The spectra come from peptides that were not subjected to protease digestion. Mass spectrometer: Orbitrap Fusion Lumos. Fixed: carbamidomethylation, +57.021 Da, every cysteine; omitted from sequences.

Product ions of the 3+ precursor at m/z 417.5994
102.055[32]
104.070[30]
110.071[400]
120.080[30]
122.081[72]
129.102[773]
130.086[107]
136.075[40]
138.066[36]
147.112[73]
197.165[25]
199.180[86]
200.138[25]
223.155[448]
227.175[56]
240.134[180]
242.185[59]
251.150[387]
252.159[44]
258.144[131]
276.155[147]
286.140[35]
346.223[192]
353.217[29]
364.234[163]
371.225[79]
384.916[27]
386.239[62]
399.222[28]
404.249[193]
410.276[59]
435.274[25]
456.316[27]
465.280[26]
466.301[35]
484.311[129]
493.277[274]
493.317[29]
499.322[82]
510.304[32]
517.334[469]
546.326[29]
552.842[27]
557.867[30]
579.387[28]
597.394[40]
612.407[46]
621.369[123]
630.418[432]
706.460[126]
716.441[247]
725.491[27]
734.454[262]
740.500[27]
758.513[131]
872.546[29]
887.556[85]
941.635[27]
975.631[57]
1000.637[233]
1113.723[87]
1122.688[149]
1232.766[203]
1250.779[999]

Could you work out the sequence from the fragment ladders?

The 3+ precursor at m/z 417.5994 corresponds to a neutral mass of 1249.776 Da.

y ions: C-terminus first, starting mass water plus a proton (19.018):
y1 147.112: +128.094 = K
y2 276.155: +129.043 = E
y3 404.249: +128.094 = K
y4 517.334: +113.085 = L/I
y5 630.418: +113.084 = L/I
y6 758.513: +128.095 = K
y7 887.556: +129.043 = E
y8 1000.637: +113.081 = L/I
y9 1113.723: +113.086 = L/I
Last y -> MH+ (whole peptide): 137.06 = H

We read the b series from the N-terminus, starting from a proton (1.007):
b2 251.150: +250.143 = a mass that would fit H + L/I
b3 364.234: +113.084 = L/I
b4 493.277: +129.043 = E
b5 621.369: +128.092 = K
b6 734.454: +113.085 = L/I
b8 975.631: +241.177 = a mass that would fit K + L/I
From: last b ion; to: whole peptide (MH+ - H2O); difference: 257.14 = a mass that would fit E + K, or R + T

The matching sequence is HILEKLLKEK, which has a calculated mass of 1249.776 Da. The ladders do not distinguish L from I.

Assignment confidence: 99%
Peaks accounted for: E immonium (102.055), H immonium (110.071), y1-H2O+ (129.102), y1-NH3+ (130.086), y1+ (147.112), int IL-CO (199.180), a2+ (223.155), int IL (227.175), int KL (242.185), b2+ (251.150), y2-H2O+ (258.144), y2+ (276.155), b3-H2O+ (346.223), b3+ (364.234), y3-H2O+ (386.239), y3+ (404.249), y7-H2O++ (435.274), a4+ (465.280), int ILEK (484.311), b4+ (493.277), y4-H2O+ (499.322), y4+ (517.334), b9++ (552.842), y5-H2O+ (612.407), b5+ (621.369), y5+ (630.418), a6+ (706.460), b6-H2O+ (716.441), b6+ (734.454), y6-H2O+ (740.500), y6+ (758.513), y7+ (887.556), b8+ (975.631), y8+ (1000.637), y9+ (1113.723), p+ (1250.779)